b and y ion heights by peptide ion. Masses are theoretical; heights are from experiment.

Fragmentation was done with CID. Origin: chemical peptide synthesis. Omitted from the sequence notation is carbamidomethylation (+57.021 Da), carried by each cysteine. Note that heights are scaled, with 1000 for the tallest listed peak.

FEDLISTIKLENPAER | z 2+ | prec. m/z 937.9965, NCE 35
(1700.874 40)(b15) (1598.875 10)(y14) (1500.794 20)(b13) (1403.742 90)(b12) (1370.764 120)(y12)
(1289.699 240)(b11) (1257.680 1000)(y11) (1170.648 310)(y10) (1160.656 200)(b10) (1069.600 370)(y9)
(1047.572 20)(b9) (956.516 770)(y8) (919.477 190)(b8) (864.462 30)(y15²⁺) (850.941 10)(b15²⁺)
(828.421 720)(y7) (806.393 70)(b7) (799.941 260)(y14²⁺) (750.901 30)(b13²⁺) (742.428 250)(y13²⁺)
(715.337 420)(y6) (705.345 20)(b6) (702.374 20)(b12²⁺) (685.886 100)(y12²⁺) (645.353 10)(b11²⁺)
(629.344 120)(y11²⁺) (618.313 100)(b5) (586.294 410)(y5) (505.229 120)(b4) (478.762 10)(y8²⁺)
(472.251 150)(y4) (392.145 180)(b3) (375.199 20)(y3) (277.118 40)(b2)

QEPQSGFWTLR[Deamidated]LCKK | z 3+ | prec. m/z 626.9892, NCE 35
(811.430 1000)(y13²⁺) (762.903 37)(y12²⁺) (698.874 185)(y11²⁺) (655.358 56)(y10²⁺) (553.313 19)(y8²⁺)
(548.323 19)(y4) (258.108 56)(b2)

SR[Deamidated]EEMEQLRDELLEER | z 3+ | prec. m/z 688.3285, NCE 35
(988.473 10)(y15²⁺) (909.931 1000)(y14²⁺) (903.442 50)(y7) (891.351 20)(b7) (845.409 270)(y13²⁺)
(815.891 30)(b13²⁺) (788.415 10)(y6) (780.888 160)(y12²⁺) (763.293 10)(b6) (759.349 30)(b12²⁺)
(715.368 100)(y11²⁺) (702.807 20)(b11²⁺) (659.372 90)(y5) (650.846 70)(y10²⁺) (638.285 20)(b10²⁺)
(586.817 70)(y9²⁺) (580.772 20)(b9²⁺) (546.288 100)(y4) (530.275 90)(y8²⁺) (503.210 10)(b4)
(433.204 50)(y3) (374.167 20)(b3) (304.162 30)(y2) (245.124 30)(b2)

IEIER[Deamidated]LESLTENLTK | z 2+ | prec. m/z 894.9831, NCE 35
(1642.853 70)(b14) (1546.832 40)(y13) (1541.806 150)(b13) (1433.748 90)(y12) (1428.722 60)(b12)
(1314.679 70)(b11) (1304.706 140)(y11) (1185.636 100)(b10) (1147.620 470)(y10) (1084.589 240)(b9)
(1034.536 720)(y9) (971.504 80)(b8) (905.494 780)(y8) (884.472 260)(b7) (838.441 10)(y14²⁺)
(821.930 50)(b14²⁺) (818.462 220)(y7) (773.920 130)(y13²⁺) (771.406 20)(b13²⁺) (755.430 170)(b6)
(717.378 30)(y12²⁺) (705.378 1000)(y6) (652.856 10)(y11²⁺) (642.346 140)(b5) (604.330 340)(y5)
(486.256 10)(b8²⁺) (485.261 140)(b4) (475.287 300)(y4) (361.245 70)(y3) (356.218 70)(b3)